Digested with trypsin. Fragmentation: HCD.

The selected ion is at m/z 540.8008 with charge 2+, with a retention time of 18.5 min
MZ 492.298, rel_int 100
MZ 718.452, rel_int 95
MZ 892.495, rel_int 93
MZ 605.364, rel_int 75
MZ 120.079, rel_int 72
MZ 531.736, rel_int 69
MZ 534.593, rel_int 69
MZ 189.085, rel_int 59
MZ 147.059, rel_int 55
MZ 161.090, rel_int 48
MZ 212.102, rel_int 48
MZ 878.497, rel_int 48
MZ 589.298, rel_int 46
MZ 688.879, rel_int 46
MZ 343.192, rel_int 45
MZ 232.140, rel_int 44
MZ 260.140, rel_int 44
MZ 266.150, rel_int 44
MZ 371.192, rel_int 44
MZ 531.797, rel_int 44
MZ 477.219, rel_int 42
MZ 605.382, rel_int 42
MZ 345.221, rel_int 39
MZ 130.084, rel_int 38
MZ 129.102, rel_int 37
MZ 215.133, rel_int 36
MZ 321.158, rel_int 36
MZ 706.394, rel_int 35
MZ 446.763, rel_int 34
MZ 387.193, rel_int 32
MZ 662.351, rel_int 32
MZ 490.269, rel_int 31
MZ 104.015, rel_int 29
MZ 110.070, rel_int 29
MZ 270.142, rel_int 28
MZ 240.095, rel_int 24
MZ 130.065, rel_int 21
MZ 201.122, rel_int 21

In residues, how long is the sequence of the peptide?
9 amino acid residues.

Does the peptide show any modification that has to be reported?
Modified: yes (propionamide on C3).

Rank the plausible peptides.
TSC(pam)LLFLGR
How sure: fairly confident, 90%

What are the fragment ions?
120.079 is immonium F; 161.090 is a2; 189.085 is b2; 232.140 is y2; 345.221 is y3; 446.763 is y7²⁺; 490.269 is y8²⁺; 492.298 is y4; 531.797 is precursor-H2O²⁺; 589.298 is b5; 605.382 is y5; 718.452 is y6; 892.495 is y7

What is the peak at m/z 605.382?
Peak at m/z 605.382, assigned y5: the last 5 residues (LFLGR), charge 1+.

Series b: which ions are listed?
b2 and b5.

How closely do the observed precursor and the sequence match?
Calculated m/z 540.7972 implies an error of +6.7 ppm.